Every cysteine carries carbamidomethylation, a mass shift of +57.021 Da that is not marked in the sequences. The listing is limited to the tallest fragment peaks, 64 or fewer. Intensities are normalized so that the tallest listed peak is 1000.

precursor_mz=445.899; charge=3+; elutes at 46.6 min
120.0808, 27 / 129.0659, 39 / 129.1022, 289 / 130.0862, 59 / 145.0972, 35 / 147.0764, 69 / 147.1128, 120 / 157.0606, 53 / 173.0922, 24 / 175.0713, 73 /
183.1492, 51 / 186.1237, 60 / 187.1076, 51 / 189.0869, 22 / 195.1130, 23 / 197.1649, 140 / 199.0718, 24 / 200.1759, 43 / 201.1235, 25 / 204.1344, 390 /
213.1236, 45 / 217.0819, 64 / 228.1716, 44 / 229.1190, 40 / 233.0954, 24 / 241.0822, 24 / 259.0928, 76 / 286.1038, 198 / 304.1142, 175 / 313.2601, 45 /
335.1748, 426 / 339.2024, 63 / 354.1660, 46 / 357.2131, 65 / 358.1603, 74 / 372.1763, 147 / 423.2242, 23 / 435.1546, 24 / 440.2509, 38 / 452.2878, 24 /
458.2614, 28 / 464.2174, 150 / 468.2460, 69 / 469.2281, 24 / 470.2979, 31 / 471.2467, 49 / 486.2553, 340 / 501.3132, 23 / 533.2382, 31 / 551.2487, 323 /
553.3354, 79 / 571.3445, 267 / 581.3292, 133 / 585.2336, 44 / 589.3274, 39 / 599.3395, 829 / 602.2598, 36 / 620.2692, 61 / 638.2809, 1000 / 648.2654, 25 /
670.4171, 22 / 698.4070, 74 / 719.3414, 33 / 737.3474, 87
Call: KVEELVSSEMGK (confidence 99%)
Molecular formula: C56H98N14O21S; Calculated mass: 1334.6752 Da; Explained intensity: 88%; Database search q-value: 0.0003; Precursor neutral mass: 1334.675 Da
Ion assignments:
ion	m/z
y1-H2O	129.1022
y1-NH3	130.0862
int(SS-CO)	147.0764
y1	147.1128
int(SS-H2O)	157.0606
int(SS)	175.0713
y2-H2O	186.1237
y2-NH3	187.1076
int(SE-CO)	189.0869
int(SE-H2O)	199.0718
a2	200.1759
int(VE-CO)	201.1235
y2	204.1344
int(SE)	217.0819
b2	228.1716
int(VE)	229.1190
int(EE-H2O)	241.0822
int(EE)	259.0928
int(SSE-H2O)	286.1038
int(SSE)	304.1142
y3	335.1748
b3-H2O	339.2024
int(EEL-H2O)	354.1660
b3	357.2131
int(VEE)	358.1603
int(EEL)	372.1763
int(SSEM)	435.1546
a4	458.2614
y4	464.2174
b4-H2O	468.2460
b4-NH3	469.2281
int(VEEL)	471.2467
b4	486.2553
y5-H2O	533.2382
y5	551.2487
a5	571.3445
b5-H2O	581.3292
b5	599.3395
y6-H2O	620.2692
y6	638.2809
a6	670.4171
b6	698.4070
y7-H2O	719.3414
y7	737.3474

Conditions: The digestion used trypsin. Instrument: Orbitrap Exploris 480 (fragmentation by HCD).